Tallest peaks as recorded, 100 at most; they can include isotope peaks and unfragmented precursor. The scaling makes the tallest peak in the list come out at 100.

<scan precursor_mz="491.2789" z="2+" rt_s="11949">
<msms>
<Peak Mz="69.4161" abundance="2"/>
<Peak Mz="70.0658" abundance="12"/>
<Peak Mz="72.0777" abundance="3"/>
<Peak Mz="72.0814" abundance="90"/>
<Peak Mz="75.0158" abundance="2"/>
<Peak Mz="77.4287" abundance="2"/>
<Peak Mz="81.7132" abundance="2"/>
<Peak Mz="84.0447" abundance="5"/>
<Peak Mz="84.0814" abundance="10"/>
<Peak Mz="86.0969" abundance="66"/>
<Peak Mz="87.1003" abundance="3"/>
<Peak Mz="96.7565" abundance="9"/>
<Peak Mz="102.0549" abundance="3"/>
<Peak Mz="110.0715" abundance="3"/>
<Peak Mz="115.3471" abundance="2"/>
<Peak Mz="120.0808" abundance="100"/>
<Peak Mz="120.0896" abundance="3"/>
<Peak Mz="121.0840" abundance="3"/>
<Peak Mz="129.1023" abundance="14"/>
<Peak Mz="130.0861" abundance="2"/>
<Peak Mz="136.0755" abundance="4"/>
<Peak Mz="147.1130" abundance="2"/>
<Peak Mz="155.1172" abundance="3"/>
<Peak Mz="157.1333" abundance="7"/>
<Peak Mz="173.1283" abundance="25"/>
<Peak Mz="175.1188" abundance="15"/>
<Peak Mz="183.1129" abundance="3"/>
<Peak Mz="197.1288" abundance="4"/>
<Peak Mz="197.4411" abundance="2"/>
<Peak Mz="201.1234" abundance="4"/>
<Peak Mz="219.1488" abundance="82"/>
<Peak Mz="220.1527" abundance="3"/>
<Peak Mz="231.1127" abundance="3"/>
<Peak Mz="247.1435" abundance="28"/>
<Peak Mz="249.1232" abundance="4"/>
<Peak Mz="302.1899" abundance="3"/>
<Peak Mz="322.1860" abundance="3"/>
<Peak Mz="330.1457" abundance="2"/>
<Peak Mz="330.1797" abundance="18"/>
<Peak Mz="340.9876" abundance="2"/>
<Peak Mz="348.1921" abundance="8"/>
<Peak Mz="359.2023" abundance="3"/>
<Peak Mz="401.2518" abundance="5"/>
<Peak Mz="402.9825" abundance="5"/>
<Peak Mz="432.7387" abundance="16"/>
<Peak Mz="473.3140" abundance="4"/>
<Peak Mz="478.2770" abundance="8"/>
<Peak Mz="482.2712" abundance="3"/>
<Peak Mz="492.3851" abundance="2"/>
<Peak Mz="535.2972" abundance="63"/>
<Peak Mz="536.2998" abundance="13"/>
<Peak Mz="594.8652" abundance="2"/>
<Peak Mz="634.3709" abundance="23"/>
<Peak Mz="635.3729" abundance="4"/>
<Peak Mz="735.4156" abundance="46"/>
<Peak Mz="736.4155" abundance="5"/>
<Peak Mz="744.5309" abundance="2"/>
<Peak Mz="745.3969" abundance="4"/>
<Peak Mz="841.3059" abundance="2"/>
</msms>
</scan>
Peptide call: VFTVGGVFR
P(correct): 99%
Modifications: none
Intensity explained: 74%
Bonds covered: 6 of 8
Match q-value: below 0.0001
Source protein: Aspartate--tRNA ligase, cytoplasmic (TRIADDRAFT_56497, B3RYB0)
Residues whose order the peaks leave open: V1-F2, G6-V7
Annotation:
| m/z | ion |
|---|---|
| 120.0808 | imm(F) |
| 72.0814 | imm(V) |
| 219.1488 | a2 |
| 535.2972 | y5 |
| 735.4156 | y7 |
| 247.1435 | b2 |
| 173.1283 | internal TV-28 |
| 634.3709 | y6 |
| 330.1797 | b3-18 |
| 432.7387 | y8-18(2+) |
| 175.1188 | y1 |
| 536.2998 | y5 13C |
| 478.2770 | y4 |
| 348.1921 | b3 |
| 736.4155 | y7 13C |
| 201.1234 | internal TV |
| 249.1232 | internal FT |
| 635.3729 | y6 13C |
| 183.1129 | internal TV-18 |
| 121.0840 | imm(F) 13C |
| 482.2712 | parent-18(2+) |
| 359.2023 | y7-18(2+) |
| 220.1527 | a2 13C |
| 231.1127 | internal FT-18 |
| 322.1860 | y2 |

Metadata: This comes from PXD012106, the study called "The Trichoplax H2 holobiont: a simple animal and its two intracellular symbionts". Species of origin: Trichoplax sp. H2. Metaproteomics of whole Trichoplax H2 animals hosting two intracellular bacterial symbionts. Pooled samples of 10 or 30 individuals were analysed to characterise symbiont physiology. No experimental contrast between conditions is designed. The sample: material: whole animals. The digesting enzyme was trypsin. Peptides were fragmented with HCD and the spectra were recorded on Q Exactive.